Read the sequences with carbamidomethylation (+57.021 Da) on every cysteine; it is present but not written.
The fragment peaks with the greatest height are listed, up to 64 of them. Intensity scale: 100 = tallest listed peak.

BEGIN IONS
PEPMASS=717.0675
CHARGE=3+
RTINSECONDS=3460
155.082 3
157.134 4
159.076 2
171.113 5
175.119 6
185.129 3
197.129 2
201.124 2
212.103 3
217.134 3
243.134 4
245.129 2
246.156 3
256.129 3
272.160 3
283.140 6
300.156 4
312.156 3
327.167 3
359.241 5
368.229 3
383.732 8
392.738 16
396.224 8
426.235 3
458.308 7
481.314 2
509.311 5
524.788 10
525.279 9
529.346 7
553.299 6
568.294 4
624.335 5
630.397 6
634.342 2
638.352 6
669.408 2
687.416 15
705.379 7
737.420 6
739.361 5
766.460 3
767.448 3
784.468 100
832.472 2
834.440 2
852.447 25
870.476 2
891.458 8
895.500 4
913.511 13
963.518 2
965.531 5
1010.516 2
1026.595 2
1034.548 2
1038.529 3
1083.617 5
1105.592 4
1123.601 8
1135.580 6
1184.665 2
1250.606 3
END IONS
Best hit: LPNAIEVDITGLEPGTAVLAR - near certain, 99%
Mods: none; Formula: C95H161N25O31; Mass error: +0.8 ppm; Intensity explained: 80%; Bonds covered: 17 of 20; Organism: Frankia alni; Observed mass: 2148.181 Da; Order not fixed by the main ion series: L1-A4
Interpreted peaks: 155.082 = PG internal; 157.134 = AI-CO internal; 159.076 = TG internal; 171.113 = GL internal; 175.119 = y1; 185.129 = AI internal; 212.103 = PN internal; 243.134 = IE internal; 246.156 = y2; 256.129 = PGT internal; 272.160 = ITG internal; 283.140 = PNA internal; 300.156 = GLE internal; 327.167 = PGTA internal; 359.241 = y3; 368.229 = a4; 383.732 = y8-H2O^2+; 392.738 = y8^2+; 396.224 = b4; 426.235 = PGTAV internal; 458.308 = y4; 481.314 = a5; 509.311 = b5; 529.346 = y5; 624.335 = PNAIEV internal; 630.397 = y6; 638.352 = b6; 669.408 = y7-H2O; 687.416 = y7; 737.420 = b7; 766.460 = y8-H2O; 767.448 = y8-NH3; 784.468 = y8; 834.440 = b8-H2O; 852.447 = b8; 895.500 = y9-H2O; 913.511 = y9; 965.531 = b9; 1026.595 = y10; 1083.617 = y11; 1105.592 = b11-H2O; 1123.601 = b11; 1184.665 = y12

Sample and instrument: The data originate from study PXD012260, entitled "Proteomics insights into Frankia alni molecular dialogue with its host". The sample material stems from Frankia alni ACN14a. Sample conditions: strain: ACN14a. Protease: trypsin. Measured on Q Exactive.